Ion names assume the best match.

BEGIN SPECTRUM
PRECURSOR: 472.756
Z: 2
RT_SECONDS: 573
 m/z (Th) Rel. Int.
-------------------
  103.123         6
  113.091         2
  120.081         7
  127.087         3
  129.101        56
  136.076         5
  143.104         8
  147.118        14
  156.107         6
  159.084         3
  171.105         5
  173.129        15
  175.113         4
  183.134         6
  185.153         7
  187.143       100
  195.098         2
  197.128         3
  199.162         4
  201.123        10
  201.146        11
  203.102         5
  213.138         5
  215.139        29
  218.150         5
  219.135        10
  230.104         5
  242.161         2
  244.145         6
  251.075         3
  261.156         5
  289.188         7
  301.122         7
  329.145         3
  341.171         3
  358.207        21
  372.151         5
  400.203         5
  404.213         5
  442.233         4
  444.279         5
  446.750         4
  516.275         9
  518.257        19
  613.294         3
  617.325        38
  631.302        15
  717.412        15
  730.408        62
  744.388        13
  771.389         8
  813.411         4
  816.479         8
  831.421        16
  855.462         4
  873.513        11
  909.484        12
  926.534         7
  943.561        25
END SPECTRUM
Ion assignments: y2 = 261.156 | y3 = 358.207 | y5 = 516.275 | y6 = 631.302 | y7 = 744.388 | y8 = 831.421 | b2 = 201.123 | y1-H2O = 129.101 | y4-NH3 = 442.233 | y6-H2O = 613.294 | y8-H2O = 813.411 | a2 = 173.129
Best match: LSLDGTPNK (confidence 0.99)
PTMs: none; Formula: C40H69N11O15; Theoretical neutral mass: 943.4975 Da; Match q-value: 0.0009; Order not fixed by the main ion series: G5-T6, N8-K9

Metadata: Digestion was done with trypsin.